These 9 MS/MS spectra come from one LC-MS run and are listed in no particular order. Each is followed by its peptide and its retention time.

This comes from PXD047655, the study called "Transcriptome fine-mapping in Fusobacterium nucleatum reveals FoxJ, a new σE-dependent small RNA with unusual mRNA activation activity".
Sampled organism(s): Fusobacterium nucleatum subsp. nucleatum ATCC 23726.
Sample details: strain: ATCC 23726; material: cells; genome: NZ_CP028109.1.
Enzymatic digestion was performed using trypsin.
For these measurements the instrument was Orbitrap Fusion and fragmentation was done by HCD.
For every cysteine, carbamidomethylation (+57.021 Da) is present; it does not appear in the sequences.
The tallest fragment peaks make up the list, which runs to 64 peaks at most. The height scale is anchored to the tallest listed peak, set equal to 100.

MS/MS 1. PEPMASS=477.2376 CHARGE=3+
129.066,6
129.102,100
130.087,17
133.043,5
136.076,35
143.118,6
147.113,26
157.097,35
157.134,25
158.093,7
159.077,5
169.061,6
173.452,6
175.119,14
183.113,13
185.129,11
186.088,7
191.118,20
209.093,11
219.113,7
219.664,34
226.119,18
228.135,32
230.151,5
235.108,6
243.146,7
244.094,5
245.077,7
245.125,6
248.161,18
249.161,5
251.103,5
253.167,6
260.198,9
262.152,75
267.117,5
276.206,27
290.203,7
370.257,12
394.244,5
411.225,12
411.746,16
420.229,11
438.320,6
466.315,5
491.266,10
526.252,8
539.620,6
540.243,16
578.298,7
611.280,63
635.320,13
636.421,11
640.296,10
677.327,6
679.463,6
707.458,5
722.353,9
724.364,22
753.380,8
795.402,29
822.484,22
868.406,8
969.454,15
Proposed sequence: FANKTDLNDYTK
Match probability: 95%
Also possible: none found
Explained peaks:
129.066,6 ?
129.102,100 y1-H2O+
130.087,17 y1-NH3+
133.043,5 ?
136.076,35 Imm-Y
143.118,6 ?
147.113,26 y1+
157.097,35 ?
157.134,25 ?
158.093,7 ?
159.077,5 ?
169.061,6 ?
173.452,6 ?
175.119,14 ?
183.113,13 ?
185.129,11 ?
186.088,7 ?
191.118,20 a2+
209.093,11 ?
219.113,7 b2+
219.664,34 ?
226.119,18 ?
228.135,32 ?
230.151,5 y2-H2O+
235.108,6 ?
243.146,7 ?
244.094,5 ?
245.077,7 ?
245.125,6 ?
248.161,18 y2+
249.161,5 ?
251.103,5 ?
253.167,6 ?
260.198,9 ?
262.152,75 ?
267.117,5 ?
276.206,27 ?
290.203,7 ?
370.257,12 ?
394.244,5 ?
411.225,12 y3+
411.746,16 ?
420.229,11 ?
438.320,6 ?
466.315,5 ?
491.266,10 ?
526.252,8 y4+
539.620,6 ?
540.243,16 ?
578.298,7 ?
611.280,63 ?
635.320,13 ?
636.421,11 ?
640.296,10 y5+
677.327,6 b6+
679.463,6 ?
707.458,5 ?
722.353,9 ?
724.364,22 ?
753.380,8 y6+
795.402,29 ?
822.484,22 ?
868.406,8 y7+
969.454,15 y8+
Looks chimeric with: GVAIAYDSR/2 at m/z 476.25, with 157.097 (b2+), 175.119 (y1+), 228.135 (b3+), 262.152 (y2+), 540.243 (y4+), 611.280 (y5+), 724.364 (y6+), 795.402 (y7+)
tR = 50.7 min

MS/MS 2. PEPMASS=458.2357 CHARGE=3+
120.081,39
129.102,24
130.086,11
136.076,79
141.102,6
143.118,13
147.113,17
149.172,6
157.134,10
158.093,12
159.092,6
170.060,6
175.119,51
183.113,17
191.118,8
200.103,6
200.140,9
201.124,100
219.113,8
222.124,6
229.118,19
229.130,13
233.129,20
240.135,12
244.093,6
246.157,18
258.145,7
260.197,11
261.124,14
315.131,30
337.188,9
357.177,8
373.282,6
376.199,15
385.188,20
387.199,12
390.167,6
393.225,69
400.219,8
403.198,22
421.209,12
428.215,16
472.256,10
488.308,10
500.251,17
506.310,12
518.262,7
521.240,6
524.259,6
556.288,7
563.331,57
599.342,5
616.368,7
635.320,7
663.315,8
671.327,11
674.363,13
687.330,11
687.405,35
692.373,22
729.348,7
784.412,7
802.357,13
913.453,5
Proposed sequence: EKYPYEGIFAR
Match probability: 99%
Also possible: none found
Explained peaks:
120.081,39 Imm-F
129.102,24 ?
130.086,11 ?
136.076,79 Imm-Y
141.102,6 ?
143.118,13 ?
147.113,17 ?
149.172,6 ?
157.134,10 ?
158.093,12 y1-NH3+
159.092,6 ?
170.060,6 ?
175.119,51 y1+
183.113,17 ?
191.118,8 internal-FA-CO
200.103,6 ?
200.140,9 ?
201.124,100 ?
219.113,8 internal-FA
222.124,6 ?
229.118,19 ?
229.130,13 y2-NH3+
233.129,20 internal-YP-CO
240.135,12 b2-H2O+
244.093,6 ?
246.157,18 y2+
258.145,7 b2+
260.197,11 ?
261.124,14 internal-YP
315.131,30 ?
337.188,9 ?
357.177,8 ?
373.282,6 ?
376.199,15 y3-NH3+
385.188,20 ?
387.199,12 ?
390.167,6 internal-PYE
393.225,69 y3+
400.219,8 ?
403.198,22 b3-H2O+
421.209,12 b3+
428.215,16 ?
472.256,10 ?
488.308,10 ?
500.251,17 b4-H2O+
506.310,12 y4+
518.262,7 b4+
521.240,6 ?
524.259,6 ?
556.288,7 ?
563.331,57 y5+
599.342,5 ?
616.368,7 ?
635.320,7 ?
663.315,8 b5-H2O+
671.327,11 ?
674.363,13 y6-H2O+
687.330,11 ?
687.405,35 ?
692.373,22 y6+
729.348,7 ?
784.412,7 ?
802.357,13 ?
913.453,5 ?
tR = 79.4 min

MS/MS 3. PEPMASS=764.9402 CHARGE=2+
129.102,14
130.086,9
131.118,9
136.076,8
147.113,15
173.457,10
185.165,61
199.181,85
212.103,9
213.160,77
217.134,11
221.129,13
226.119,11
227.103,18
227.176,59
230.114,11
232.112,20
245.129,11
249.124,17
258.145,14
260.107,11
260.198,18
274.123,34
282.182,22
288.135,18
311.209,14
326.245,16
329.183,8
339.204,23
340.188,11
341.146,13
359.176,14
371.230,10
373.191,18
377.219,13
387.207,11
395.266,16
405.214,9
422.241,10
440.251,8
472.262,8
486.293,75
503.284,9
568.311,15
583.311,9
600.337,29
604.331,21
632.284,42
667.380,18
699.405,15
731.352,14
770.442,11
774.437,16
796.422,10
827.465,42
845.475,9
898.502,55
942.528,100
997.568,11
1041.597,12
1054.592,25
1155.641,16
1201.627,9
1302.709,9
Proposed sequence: IIFTGVAGAVNPEIK
Match probability: 99%
Also possible: none found
Explained peaks:
129.102,14 y1-H2O+
130.086,9 y1-NH3+
131.118,9 ?
136.076,8 ?
147.113,15 y1+
173.457,10 ?
185.165,61 ?
199.181,85 a2+
212.103,9 ?
213.160,77 ?
217.134,11 ?
221.129,13 ?
226.119,11 ?
227.103,18 ?
227.176,59 b2+
230.114,11 ?
232.112,20 ?
245.129,11 ?
249.124,17 ?
258.145,14 internal-TGV
260.107,11 ?
260.198,18 y2+
274.123,34 ?
282.182,22 ?
288.135,18 ?
311.209,14 ?
326.245,16 ?
329.183,8 internal-TGVA
339.204,23 ?
340.188,11 internal-PEI
341.146,13 internal-NPE
359.176,14 ?
371.230,10 y3-H2O+
373.191,18 ?
377.219,13 ?
387.207,11 ?
395.266,16 ?
405.214,9 internal-FTGV
422.241,10 ?
440.251,8 ?
472.262,8 ?
486.293,75 y4+
503.284,9 ?
568.311,15 ?
583.311,9 y5-NH3+
600.337,29 y5+
604.331,21 ?
632.284,42 ?
667.380,18 ?
699.405,15 y6+
731.352,14 ?
770.442,11 y7+
774.437,16 ?
796.422,10 ?
827.465,42 y8+
845.475,9 ?
898.502,55 y9+
942.528,100 ?
997.568,11 y10+
1041.597,12 ?
1054.592,25 y11+
1155.641,16 y12+
1201.627,9 ?
1302.709,9 y13+
Looks chimeric with: VIICVPAGITQVEK/2 at m/z 763.93, with 213.160 (b2+), 326.245 (b3+), 503.284 (y4+), 604.331 (y5+), 774.437 (y7+), 845.475 (y8+), 942.528 (y9+), 1041.597 (y10+), 1201.627 (y11+)
tR = 91.9 min

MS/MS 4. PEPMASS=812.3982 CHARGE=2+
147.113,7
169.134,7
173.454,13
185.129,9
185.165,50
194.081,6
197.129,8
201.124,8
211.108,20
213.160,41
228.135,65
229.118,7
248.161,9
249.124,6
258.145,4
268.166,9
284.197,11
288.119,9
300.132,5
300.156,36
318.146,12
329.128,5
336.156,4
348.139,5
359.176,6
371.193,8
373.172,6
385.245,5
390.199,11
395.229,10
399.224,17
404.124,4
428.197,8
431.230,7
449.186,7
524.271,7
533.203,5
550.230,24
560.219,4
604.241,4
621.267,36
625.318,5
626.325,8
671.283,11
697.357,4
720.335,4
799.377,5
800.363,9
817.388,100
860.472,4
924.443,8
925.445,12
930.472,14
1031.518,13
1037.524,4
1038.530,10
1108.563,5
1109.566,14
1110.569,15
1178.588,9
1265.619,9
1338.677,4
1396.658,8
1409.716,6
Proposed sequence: VQMSFTLPVACNEK
Match probability: 99%
Also possible: none found
Explained peaks:
147.113,7 y1+
169.134,7 internal-PV-CO
173.454,13 ?
185.129,9 ?
185.165,50 ?
194.081,6 ?
197.129,8 internal-PV
201.124,8 ?
211.108,20 b2-NH3+
213.160,41 ?
228.135,65 b2+
229.118,7 ?
248.161,9 ?
249.124,6 internal-FT
258.145,4 y2-H2O+
268.166,9 internal-PVA
284.197,11 ?
288.119,9 ?
300.132,5 ?
300.156,36 ?
318.146,12 internal-SFT-H2O
329.128,5 ?
336.156,4 internal-SFT
348.139,5 ?
359.176,6 b3+
371.193,8 ?
373.172,6 y3-NH3+
385.245,5 ?
390.199,11 y3+
395.229,10 ?
399.224,17 ?
404.124,4 internal-CNE
428.197,8 b4-H2O+
431.230,7 ?
449.186,7 ?
524.271,7 ?
533.203,5 y4-NH3+
550.230,24 y4+
560.219,4 ?
604.241,4 y5-NH3+
621.267,36 y5+
625.318,5 ?
626.325,8 ?
671.283,11 internal-PVACNE
697.357,4 ?
720.335,4 y6+
799.377,5 y7-H2O+
800.363,9 y7-NH3+
817.388,100 y7+
860.472,4 ?
924.443,8 ?
925.445,12 ?
930.472,14 y8+
1031.518,13 y9+
1037.524,4 ?
1038.530,10 ?
1108.563,5 ?
1109.566,14 ?
1110.569,15 ?
1178.588,9 y10+
1265.619,9 y11+
1338.677,4 ?
1396.658,8 y12+
1409.716,6 ?
tR = 92.5 min

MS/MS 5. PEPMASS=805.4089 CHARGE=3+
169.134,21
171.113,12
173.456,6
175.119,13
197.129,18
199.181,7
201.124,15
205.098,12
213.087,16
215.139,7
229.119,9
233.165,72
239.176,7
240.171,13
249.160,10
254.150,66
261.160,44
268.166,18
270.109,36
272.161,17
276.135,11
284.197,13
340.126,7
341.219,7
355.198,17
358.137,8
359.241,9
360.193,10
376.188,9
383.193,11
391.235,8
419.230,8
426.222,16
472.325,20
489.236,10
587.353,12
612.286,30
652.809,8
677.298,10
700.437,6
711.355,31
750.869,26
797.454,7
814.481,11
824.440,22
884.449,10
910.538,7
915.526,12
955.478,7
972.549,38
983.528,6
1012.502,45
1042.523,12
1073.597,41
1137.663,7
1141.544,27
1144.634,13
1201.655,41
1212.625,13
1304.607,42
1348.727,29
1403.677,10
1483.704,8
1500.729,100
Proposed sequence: GTLFLDPGIPVYEGMIVGEHNR
Match probability: 99%
Also possible: none found
Explained peaks:
169.134,21 internal-PV-CO
171.113,12 internal-GI
173.456,6 ?
175.119,13 y1+
197.129,18 internal-PV
199.181,7 ?
201.124,15 internal-LD-CO
205.098,12 ?
213.087,16 internal-DP
215.139,7 internal-TL
229.119,9 internal-LD
233.165,72 internal-LF-CO
239.176,7 ?
240.171,13 ?
249.160,10 ?
254.150,66 b3-H2O+
261.160,44 internal-LF
268.166,18 internal-PGI
270.109,36 internal-DPG
272.161,17 b3+
276.135,11 ?
284.197,13 ?
340.126,7 ?
341.219,7 ?
355.198,17 ?
358.137,8 ?
359.241,9 ?
360.193,10 internal-PVY
376.188,9 internal-FLD
383.193,11 internal-LDPG
391.235,8 a4+
419.230,8 b4+
426.222,16 y3+
472.325,20 ?
489.236,10 internal-PVYE
587.353,12 ?
612.286,30 y5+
652.809,8 y11++
677.298,10 internal-PVYEGM
700.437,6 ?
711.355,31 y6+
750.869,26 y13++
797.454,7 ?
814.481,11 ?
824.440,22 y7+
884.449,10 y16++
910.538,7 ?
915.526,12 ?
955.478,7 y8+
972.549,38 ?
983.528,6 ?
1012.502,45 y9+
1042.523,12 ?
1073.597,41 ?
1137.663,7 ?
1141.544,27 y10+
1144.634,13 ?
1201.655,41 ?
1212.625,13 ?
1304.607,42 y11+
1348.727,29 ?
1403.677,10 y12+
1483.704,8 y13-NH3+
1500.729,100 y13+
Looks chimeric with: ENNLNLLEALSHIK/2 at m/z 804.44, with 358.137 (b3+), 797.454 (y7+), 910.538 (y8+), 1137.663 (y10+)
tR = 115.8 min

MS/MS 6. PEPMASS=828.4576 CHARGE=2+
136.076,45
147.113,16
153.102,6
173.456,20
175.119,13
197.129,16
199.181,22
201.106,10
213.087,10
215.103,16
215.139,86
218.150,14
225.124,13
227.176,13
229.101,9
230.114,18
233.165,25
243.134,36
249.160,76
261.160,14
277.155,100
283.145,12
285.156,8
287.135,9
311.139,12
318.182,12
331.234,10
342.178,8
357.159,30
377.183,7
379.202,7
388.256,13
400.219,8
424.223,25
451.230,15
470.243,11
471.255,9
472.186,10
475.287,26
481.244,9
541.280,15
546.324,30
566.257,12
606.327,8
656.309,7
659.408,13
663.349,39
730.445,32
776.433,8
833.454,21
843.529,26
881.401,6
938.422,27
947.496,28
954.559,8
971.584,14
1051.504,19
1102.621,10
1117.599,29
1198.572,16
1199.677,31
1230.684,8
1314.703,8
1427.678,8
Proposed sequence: EIVDPMQIAISQAIK
Match probability: 99%
Also possible: none found
Explained peaks:
136.076,45 ?
147.113,16 y1+
153.102,6 ?
173.456,20 ?
175.119,13 ?
197.129,16 ?
199.181,22 ?
201.106,10 ?
213.087,10 ?
215.103,16 ?
215.139,86 a2+
218.150,14 ?
225.124,13 b2-H2O+
227.176,13 ?
229.101,9 ?
230.114,18 ?
233.165,25 ?
243.134,36 b2+
249.160,76 ?
261.160,14 ?
277.155,100 ?
283.145,12 ?
285.156,8 ?
287.135,9 internal-SQA
311.139,12 ?
318.182,12 ?
331.234,10 y3+
342.178,8 ?
357.159,30 internal-PMQ
377.183,7 ?
379.202,7 ?
388.256,13 ?
400.219,8 internal-AISQ
424.223,25 ?
451.230,15 ?
470.243,11 internal-PMQI
471.255,9 ?
472.186,10 internal-DPMQ
475.287,26 ?
481.244,9 ?
541.280,15 internal-PMQIA
546.324,30 y5+
566.257,12 ?
606.327,8 ?
656.309,7 ?
659.408,13 y6+
663.349,39 ?
730.445,32 y7+
776.433,8 ?
833.454,21 ?
843.529,26 y8+
881.401,6 ?
938.422,27 ?
947.496,28 ?
954.559,8 y9-NH3+
971.584,14 y9+
1051.504,19 ?
1102.621,10 y10+
1117.599,29 ?
1198.572,16 ?
1199.677,31 y11+
1230.684,8 ?
1314.703,8 y12+
1427.678,8 ?
Looks chimeric with: IYFIGINGIGMSGLAK/2 at m/z 827.46, with 218.150 (y2+), 277.155 (b2+), 388.256 (y4+), 424.223 (b3+), 475.287 (y5+), 606.327 (y6+), 663.349 (y7+), 776.433 (y8+), 833.454 (y9+), 947.496 (y10+), 1117.599 (y12+), 1230.684 (y13+)
tR = 115.0 min

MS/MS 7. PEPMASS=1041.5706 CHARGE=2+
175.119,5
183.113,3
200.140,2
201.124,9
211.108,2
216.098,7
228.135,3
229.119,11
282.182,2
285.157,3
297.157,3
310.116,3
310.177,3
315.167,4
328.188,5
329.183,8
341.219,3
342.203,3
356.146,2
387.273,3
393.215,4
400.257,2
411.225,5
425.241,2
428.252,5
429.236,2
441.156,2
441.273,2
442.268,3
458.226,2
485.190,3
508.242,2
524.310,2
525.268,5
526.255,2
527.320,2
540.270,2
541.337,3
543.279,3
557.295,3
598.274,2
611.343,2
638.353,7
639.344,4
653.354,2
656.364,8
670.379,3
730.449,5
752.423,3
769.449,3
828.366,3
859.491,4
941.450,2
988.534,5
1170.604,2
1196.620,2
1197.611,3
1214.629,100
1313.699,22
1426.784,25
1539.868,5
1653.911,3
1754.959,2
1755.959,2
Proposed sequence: EVVTNILVPEEELTEIVR
Match probability: 99%
Also possible: none found
Explained peaks:
175.119,5 y1+
183.113,3 ?
200.140,2 internal-NI-CO
201.124,9 a2+
211.108,2 b2-H2O+
216.098,7 internal-TN
228.135,3 internal-NI
229.119,11 b2+
282.182,2 ?
285.157,3 ?
297.157,3 internal-VTN-H2O
310.116,3 ?
310.177,3 b3-H2O+
315.167,4 internal-VTN
328.188,5 b3+
329.183,8 internal-TNI
341.219,3 internal-NIL
342.203,3 internal-EIV
356.146,2 internal-PEE
387.273,3 y3+
393.215,4 ?
400.257,2 ?
411.225,5 b4-H2O+
425.241,2 ?
428.252,5 internal-VTNI
429.236,2 b4+
441.156,2 ?
441.273,2 ?
442.268,3 internal-TNIL
458.226,2 ?
485.190,3 internal-PEEE
508.242,2 ?
524.310,2 ?
525.268,5 b5-H2O+
526.255,2 b5-NH3+
527.320,2 ?
540.270,2 ?
541.337,3 ?
543.279,3 b5+
557.295,3 ?
598.274,2 internal-PEEEL
611.343,2 ?
638.353,7 b6-H2O+
639.344,4 ?
653.354,2 ?
656.364,8 b6+
670.379,3 ?
730.449,5 y6+
752.423,3 b7-NH3+
769.449,3 b7+
828.366,3 ?
859.491,4 y7+
941.450,2 ?
988.534,5 y8+
1170.604,2 ?
1196.620,2 y10-H2O+
1197.611,3 y10-NH3+
1214.629,100 y10+
1313.699,22 y11+
1426.784,25 y12+
1539.868,5 y13+
1653.911,3 y14+
1754.959,2 y15+
1755.959,2 y15+ isotope
tR = 121.3 min

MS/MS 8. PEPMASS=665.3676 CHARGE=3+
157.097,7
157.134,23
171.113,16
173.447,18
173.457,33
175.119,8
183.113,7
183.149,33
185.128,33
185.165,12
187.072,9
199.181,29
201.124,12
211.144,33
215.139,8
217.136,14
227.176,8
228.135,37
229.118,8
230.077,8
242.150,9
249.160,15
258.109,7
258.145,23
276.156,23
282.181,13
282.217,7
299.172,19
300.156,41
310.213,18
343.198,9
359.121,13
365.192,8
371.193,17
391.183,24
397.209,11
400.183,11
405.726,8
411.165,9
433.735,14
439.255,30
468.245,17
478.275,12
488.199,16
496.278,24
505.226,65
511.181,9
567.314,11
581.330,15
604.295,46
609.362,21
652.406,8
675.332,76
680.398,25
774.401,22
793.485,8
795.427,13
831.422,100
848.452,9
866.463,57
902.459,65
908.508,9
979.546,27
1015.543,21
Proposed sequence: IADAPLVEGLIAGVAVNDEK
Match probability: 99%
Also possible: none found
Explained peaks:
157.097,7 internal-GV
157.134,23 a2+
171.113,16 internal-GL
173.447,18 ?
173.457,33 ?
175.119,8 ?
183.113,7 ?
183.149,33 internal-PL-CO
185.128,33 b2+
185.165,12 ?
187.072,9 internal-AD
199.181,29 internal-LI-CO
201.124,12 internal-VE-CO
211.144,33 internal-PL
215.139,8 ?
217.136,14 ?
227.176,8 internal-LI
228.135,37 internal-AGV
229.118,8 internal-VE
230.077,8 internal-ND
242.150,9 internal-IAG
249.160,15 ?
258.109,7 internal-ADA
258.145,23 y2-H2O+
276.156,23 y2+
282.181,13 internal-APL
282.217,7 ?
299.172,19 internal-AGVA
300.156,41 b3+
310.213,18 internal-PLV
343.198,9 a4+
359.121,13 internal-NDE
365.192,8 ?
371.193,17 b4+
391.183,24 y3+
397.209,11 internal-DAPL
400.183,11 internal-AVND
405.726,8 ?
411.165,9 ?
433.735,14 ?
439.255,30 internal-PLVE
468.245,17 b5+
478.275,12 ?
488.199,16 y4-NH3+
496.278,24 internal-PLVEG
505.226,65 y4+
511.181,9 ?
567.314,11 ?
581.330,15 b6+
604.295,46 y5+
609.362,21 internal-PLVEGL
652.406,8 a7+
675.332,76 y6+
680.398,25 b7+
774.401,22 y7+
793.485,8 ?
795.427,13 ?
831.422,100 y8+
848.452,9 b9-H2O+
866.463,57 b9+
902.459,65 y9+
908.508,9 ?
979.546,27 b10+
1015.543,21 y10+
tR = 122.3 min

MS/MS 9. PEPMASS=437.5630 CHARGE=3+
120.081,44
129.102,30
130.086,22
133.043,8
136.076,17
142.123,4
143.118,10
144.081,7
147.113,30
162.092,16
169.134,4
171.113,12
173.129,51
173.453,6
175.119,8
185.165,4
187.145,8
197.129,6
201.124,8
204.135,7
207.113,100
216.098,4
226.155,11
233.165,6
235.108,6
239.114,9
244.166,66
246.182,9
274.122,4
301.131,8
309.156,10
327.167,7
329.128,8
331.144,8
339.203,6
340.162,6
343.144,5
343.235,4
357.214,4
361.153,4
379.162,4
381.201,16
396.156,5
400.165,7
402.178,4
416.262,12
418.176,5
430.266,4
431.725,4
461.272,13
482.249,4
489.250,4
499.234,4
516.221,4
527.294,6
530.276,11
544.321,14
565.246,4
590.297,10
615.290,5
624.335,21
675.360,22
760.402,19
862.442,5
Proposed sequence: SFITTHYSQVK
Match probability: 99%
Also possible: none found
Explained peaks:
120.081,44 Imm-F
129.102,30 y1-H2O+
130.086,22 y1-NH3+
133.043,8 ?
136.076,17 Imm-Y
142.123,4 ?
143.118,10 ?
144.081,7 ?
147.113,30 y1+
162.092,16 ?
169.134,4 ?
171.113,12 ?
173.129,51 ?
173.453,6 ?
175.119,8 ?
185.165,4 ?
187.145,8 ?
197.129,6 ?
201.124,8 ?
204.135,7 ?
207.113,100 a2+
216.098,4 ?
226.155,11 ?
233.165,6 ?
235.108,6 b2+
239.114,9 ?
244.166,66 ?
246.182,9 y2+
274.122,4 ?
301.131,8 ?
309.156,10 ?
327.167,7 ?
329.128,8 ?
331.144,8 ?
339.203,6 ?
340.162,6 internal-TTH
343.144,5 ?
343.235,4 ?
357.214,4 y3-NH3+
361.153,4 internal-YSQ-H2O
379.162,4 internal-YSQ
381.201,16 y6++
396.156,5 ?
400.165,7 ?
402.178,4 internal-THY
416.262,12 ?
418.176,5 ?
430.266,4 ?
431.725,4 y7++
461.272,13 y4+
482.249,4 y8++
489.250,4 ?
499.234,4 ?
516.221,4 internal-HYSQ
527.294,6 ?
530.276,11 y9-NH3++
544.321,14 ?
565.246,4 ?
590.297,10 ?
615.290,5 ?
624.335,21 y5+
675.360,22 ?
760.402,19 ?
862.442,5 y7+
tR = 57.1 min